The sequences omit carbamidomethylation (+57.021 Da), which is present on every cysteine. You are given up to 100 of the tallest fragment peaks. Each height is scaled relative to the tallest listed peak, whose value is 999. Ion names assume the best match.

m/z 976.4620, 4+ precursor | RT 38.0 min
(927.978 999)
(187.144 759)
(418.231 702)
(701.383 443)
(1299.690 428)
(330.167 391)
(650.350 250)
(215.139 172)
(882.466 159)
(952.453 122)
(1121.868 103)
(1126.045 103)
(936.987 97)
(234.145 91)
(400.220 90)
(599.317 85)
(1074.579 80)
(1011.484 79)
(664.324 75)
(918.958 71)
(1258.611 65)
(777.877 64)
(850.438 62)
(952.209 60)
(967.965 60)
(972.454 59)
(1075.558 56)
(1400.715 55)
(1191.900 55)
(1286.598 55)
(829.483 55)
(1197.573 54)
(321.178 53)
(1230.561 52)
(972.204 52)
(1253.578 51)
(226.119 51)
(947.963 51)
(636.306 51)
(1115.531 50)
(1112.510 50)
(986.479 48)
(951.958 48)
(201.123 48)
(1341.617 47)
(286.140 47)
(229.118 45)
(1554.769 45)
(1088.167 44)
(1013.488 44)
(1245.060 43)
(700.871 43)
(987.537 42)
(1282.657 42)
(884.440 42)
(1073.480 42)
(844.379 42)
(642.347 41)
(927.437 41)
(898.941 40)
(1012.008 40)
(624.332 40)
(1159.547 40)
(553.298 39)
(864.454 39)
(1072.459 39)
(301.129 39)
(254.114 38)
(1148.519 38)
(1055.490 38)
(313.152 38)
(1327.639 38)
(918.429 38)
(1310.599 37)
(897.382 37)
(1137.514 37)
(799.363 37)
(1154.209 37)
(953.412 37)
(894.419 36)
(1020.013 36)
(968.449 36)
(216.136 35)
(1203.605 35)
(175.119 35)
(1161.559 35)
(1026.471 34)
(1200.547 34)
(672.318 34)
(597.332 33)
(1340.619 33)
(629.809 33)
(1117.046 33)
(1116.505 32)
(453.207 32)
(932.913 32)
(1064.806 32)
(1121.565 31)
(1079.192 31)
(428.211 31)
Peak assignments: 234.15 y2 +SK; 321.18 y3 +S; 418.23 y4 +P; 701.38 y7 +PSV; 829.48 y8 +K; 987.54 y10 +SA; 1074.58 y11 +S; 1299.69 y13 +PQ; 650.35 y13²⁺; 1400.72 y14 +T; 700.87 y14²⁺; 1020.01 y20²⁺; 1126.05 y22²⁺ +PD; 1245.06 y24²⁺ +AS(ph); 1154.21 y34³⁺; 1191.90 y35³⁺ +L; 215.14 b2 +TI; 330.17 b3 +D; 642.35 b7; 850.44 b9 +AH; 1013.49 b10 +Y; 1286.60 b13 +TGD; 932.91 b18²⁺; 216.14 y2-H2O; 400.22 y4-H2O; 1282.66 y13-NH3; 1011.48 y20-NH3²⁺; 1117.05 y22-H2O²⁺; 1200.55 y23-H2O²⁺; 553.30 b6-H2O; 624.33 b7-H2O; 1554.77 b16-H3PO4; 777.88 b16-H3PO4²⁺; 947.96 b19-H3PO4²⁺; 1253.58 b25-H3PO4²⁺; 187.14 a2; 1258.61 a13; 951.96 p-H3PO4⁴⁺; 972.20 p-NH3⁴⁺; 201.12 internal ID-CO; 226.12 internal PQ; 229.12 internal ID; 286.14 internal DLG; 301.13 internal HY; 313.15 internal PQS; 599.32 internal PQSSAK; 952.21 p-H3PO4⁴⁺+i; 952.45 p-H3PO4⁴⁺+2i; 972.45 p-NH3⁴⁺+i
Suggested sequence: TIDLGAAAHYTGDKAS(ph)PDQNASTHTPQSSAKPSVPSSK
Probability: 98%
Modified residues: phosphorylation on S16
Molecular formula: C161H257N48O63P
Precursor error: +1.8 ppm
Matched intensity: 62%
Backbone bonds with an ion: 19 of 37
From protein: Clathrin interactor 1 (Clint1, Q99KN9)
Residues: 292-329
Species: Mus musculus
Measured neutral mass: 3901.819 Da

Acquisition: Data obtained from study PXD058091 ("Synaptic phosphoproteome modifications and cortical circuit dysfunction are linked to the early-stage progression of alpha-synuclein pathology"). The biological source of the sample is Mus musculus. The peptides result from digestion with trypsin. Run on Orbitrap Fusion Lumos, fragmented with HCD.